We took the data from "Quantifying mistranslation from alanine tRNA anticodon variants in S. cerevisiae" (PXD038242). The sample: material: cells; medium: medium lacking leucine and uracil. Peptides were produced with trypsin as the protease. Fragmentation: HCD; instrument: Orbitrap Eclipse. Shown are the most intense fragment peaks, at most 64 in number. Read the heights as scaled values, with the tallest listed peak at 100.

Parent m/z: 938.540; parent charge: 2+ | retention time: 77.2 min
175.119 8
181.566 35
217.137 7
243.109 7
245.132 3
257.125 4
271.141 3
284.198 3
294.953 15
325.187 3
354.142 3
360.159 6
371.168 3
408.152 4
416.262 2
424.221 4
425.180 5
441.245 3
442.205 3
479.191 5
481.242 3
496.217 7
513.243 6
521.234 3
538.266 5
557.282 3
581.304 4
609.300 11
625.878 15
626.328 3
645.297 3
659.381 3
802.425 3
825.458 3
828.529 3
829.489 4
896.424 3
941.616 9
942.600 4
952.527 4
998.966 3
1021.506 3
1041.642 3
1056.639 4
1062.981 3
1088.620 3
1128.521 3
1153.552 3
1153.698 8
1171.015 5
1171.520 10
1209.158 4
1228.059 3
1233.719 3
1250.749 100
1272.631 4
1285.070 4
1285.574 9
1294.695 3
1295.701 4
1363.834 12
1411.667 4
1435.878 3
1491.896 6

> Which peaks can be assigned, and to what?
175.119 y1, 243.109 internal NQ, 257.125 b3, 371.168 internal ANQG, 416.262 y3, 425.180 b5-NH3, 442.205 b5, 496.217 b6-NH3, 513.243 b6, 609.300 b7-NH3, 625.878 y11++, 626.328 b7, 802.425 b9-H2O, 828.529 y7, 941.616 y8, 1056.639 y9, 1153.698 y10, 1233.719 y11-NH3, 1250.749 y11, 1363.834 y12, 1491.896 y14

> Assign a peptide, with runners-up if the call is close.
AANQGALPPDLSLIVK[Acetyl]AR
Estimated probability: 99%

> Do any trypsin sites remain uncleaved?
There are none.

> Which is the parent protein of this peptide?
Cytochrome c1, heme protein, mitochondrial (CYT1, P07143), residues 167 to 184.

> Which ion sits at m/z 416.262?
It is y3 at m/z 416.262: the last 3 residues (KAR), charge 1+.